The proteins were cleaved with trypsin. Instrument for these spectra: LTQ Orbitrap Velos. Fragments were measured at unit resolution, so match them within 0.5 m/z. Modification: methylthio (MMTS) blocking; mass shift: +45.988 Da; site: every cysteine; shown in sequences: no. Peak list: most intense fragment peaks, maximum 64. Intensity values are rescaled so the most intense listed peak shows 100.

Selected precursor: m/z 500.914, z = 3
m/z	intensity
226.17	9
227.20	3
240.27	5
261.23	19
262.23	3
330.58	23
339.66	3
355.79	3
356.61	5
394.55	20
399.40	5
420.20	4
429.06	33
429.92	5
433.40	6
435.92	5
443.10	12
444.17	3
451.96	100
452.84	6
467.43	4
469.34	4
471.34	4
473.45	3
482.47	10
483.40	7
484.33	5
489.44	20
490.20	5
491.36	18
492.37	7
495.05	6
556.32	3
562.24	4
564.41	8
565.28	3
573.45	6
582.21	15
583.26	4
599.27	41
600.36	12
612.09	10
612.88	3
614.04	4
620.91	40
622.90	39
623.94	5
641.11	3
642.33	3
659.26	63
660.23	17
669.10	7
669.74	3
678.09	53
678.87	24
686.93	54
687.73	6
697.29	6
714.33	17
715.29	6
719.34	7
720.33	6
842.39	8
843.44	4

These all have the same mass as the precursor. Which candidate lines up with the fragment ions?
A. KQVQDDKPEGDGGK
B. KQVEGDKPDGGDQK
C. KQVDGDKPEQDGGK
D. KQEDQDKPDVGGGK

KQVQDDKPEGDGGK (A). Ion types: b and y; matched: 17 for A, 7 for B, 9 for C and 5 for D.

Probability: 99%
Peak identities: 261.23 y3, 562.24 y6, 659.26 y7, 330.58 y7^2, 394.55 y8^2, 451.96 y9^2, 622.90 y12^2, 686.93 y13^2, 599.27 b5, 714.33 b6, 842.39 b7, 620.91 b11^2, 678.09 b13^2, 564.41 y11-H2O^2, 582.21 b5-NH3, 697.29 b6-NH3, 583.26 b5-NH3 13C, 600.36 b5 13C, 660.23 y7 13C, 715.29 b6 13C, 843.44 b7 13C